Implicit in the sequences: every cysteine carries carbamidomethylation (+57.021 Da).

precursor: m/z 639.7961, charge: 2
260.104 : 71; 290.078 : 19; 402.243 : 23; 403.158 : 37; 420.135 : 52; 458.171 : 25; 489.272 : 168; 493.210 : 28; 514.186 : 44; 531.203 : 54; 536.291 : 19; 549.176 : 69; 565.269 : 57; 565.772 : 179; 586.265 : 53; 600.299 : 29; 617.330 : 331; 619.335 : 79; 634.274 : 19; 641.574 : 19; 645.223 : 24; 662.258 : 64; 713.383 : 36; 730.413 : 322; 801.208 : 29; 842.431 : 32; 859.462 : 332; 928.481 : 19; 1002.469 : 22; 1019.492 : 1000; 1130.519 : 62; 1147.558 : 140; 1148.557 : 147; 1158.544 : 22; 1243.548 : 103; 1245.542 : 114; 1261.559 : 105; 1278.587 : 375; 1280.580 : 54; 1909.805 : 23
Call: MQCELQSNLR
Reliability: 99%
PTMs: only the fixed ones
Molecular formula: C50H87N17O18S2
Calculated mass: 1277.5856 Da
Precursor error: -6.2 ppm
Bond coverage: 7 of 9
Protein: Myosin class II heavy chain (PDIGIT_LOCUS928, A0A9W4U591)
Residues: 1783-1792
Measured neutral mass: 1277.578 Da
Order not shown by the fragments: N8-R10
Fragment ions:
260.104 : 71 = b2; 290.078 : 19 = int. CE; 402.243 : 23 = y3; 403.158 : 37 = unassigned; 420.135 : 52 = b3; 458.171 : 25 = unassigned; 489.272 : 168 = y4; 493.210 : 28 = unassigned; 514.186 : 44 = unassigned; 531.203 : 54 = unassigned; 536.291 : 19 = unassigned; 549.176 : 69 = b4; 565.269 : 57 = y9-H2O++; 565.772 : 179 = y9-NH3++; 586.265 : 53 = unassigned; 600.299 : 29 = y5-NH3; 617.330 : 331 = y5; 619.335 : 79 = unassigned; 634.274 : 19 = unassigned; 641.574 : 19 = unassigned; 645.223 : 24 = b5-NH3; 662.258 : 64 = b5; 713.383 : 36 = y6-NH3; 730.413 : 322 = y6; 801.208 : 29 = unassigned; 842.431 : 32 = y7-NH3; 859.462 : 332 = y7; 928.481 : 19 = unassigned; 1002.469 : 22 = y8-NH3; 1019.492 : 1000 = y8; 1130.519 : 62 = y9-NH3; 1147.558 : 140 = y9; 1148.557 : 147 = y9 isotope; 1158.544 : 22 = unassigned; 1243.548 : 103 = unassigned; 1245.542 : 114 = unassigned; 1261.559 : 105 = unassigned; 1278.587 : 375 = precursor; 1280.580 : 54 = unassigned; 1909.805 : 23 = unassigned

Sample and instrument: The specimen is from Periconia digitata. Sample details: strain: Y3 (CNCM I-4278); material: mycelium. Protein digestion was performed with trypsin. The peptides were measured on timsTOF Pro.